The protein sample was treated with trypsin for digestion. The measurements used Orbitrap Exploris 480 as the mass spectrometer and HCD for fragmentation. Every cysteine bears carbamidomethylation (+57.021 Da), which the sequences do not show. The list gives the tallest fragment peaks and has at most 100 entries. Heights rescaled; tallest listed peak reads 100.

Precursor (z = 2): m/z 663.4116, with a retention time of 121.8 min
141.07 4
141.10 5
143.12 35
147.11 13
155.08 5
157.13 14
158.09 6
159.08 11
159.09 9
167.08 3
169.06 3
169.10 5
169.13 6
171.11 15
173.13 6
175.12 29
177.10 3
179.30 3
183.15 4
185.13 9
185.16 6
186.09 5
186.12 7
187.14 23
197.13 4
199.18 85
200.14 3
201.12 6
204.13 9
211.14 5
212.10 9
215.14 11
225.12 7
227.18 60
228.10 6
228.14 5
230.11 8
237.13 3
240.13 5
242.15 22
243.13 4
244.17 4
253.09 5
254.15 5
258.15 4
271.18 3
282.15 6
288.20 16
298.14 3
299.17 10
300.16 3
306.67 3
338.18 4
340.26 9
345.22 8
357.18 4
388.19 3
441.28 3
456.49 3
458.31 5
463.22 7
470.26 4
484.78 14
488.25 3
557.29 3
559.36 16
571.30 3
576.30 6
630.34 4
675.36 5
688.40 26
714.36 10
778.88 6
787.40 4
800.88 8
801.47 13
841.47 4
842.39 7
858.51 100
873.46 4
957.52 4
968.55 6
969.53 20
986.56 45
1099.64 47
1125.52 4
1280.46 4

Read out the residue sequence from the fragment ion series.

For the precursor at m/z 663.4116 in charge state 2+, the neutral mass is 1324.809 Da.

y fragments, read from the C-terminus, starting with one water and one proton (19.018):
y1 175.12: +156.10 = R
y2 288.20: +113.08 = L/I
y3 345.22: +57.02 = G
y4 458.31: +113.09 = L/I
y6 688.40: +230.09 = a gap that could be E + T, or M + V
y8 858.51: +170.11 = a gap that could be A + V, or G + L/I
y9 986.56: +128.05 = Q
y10 1099.64: +113.08 = L/I
From the final y ion to the full peptide (MH+): 226.18 = tentatively L/I + L/I

b ladder as read from the N-terminus, with a proton (1.007) as the base:
b2 227.18: +226.17 = tentatively L/I + L/I
b3 340.26: +113.08 = L/I

Reading, N- to C-terminus: [226.17 Da]LQ[170.11 Da][230.09 Da]LGLR (unresolved stretches are given as masses). L is written for L/I.

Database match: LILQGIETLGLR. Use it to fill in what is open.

LI weighs 226.168, for the gap of 226.17.
GI weighs 170.106, for the gap of 170.11.
ET weighs 230.090, for the gap of 230.09.
Peptide mass: 1324.808 Da (calculated).

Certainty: secure
Peak labels:
143.12	GI-CO internal
158.09	y1-NH3+
171.11	GI internal
175.12	y1+
186.09	QG internal
187.14	TL-CO internal
197.13	TL-H2O internal
199.18	a2+
215.14	TL internal
225.12	IE-H2O internal
227.18	b2+
242.15	LQ internal
243.13	IE internal
271.18	y2-NH3+
282.15	GIE-H2O internal
288.20	y2+
299.17	LQG internal
300.16	GIE internal
340.26	b3+
345.22	y3+
441.28	y4-NH3+
458.31	y4+
484.78	y9-H2O++
688.40	y6+
841.47	y8-NH3+
858.51	y8+
968.55	y9-H2O+
969.53	y9-NH3+
986.56	y9+
1099.64	y10+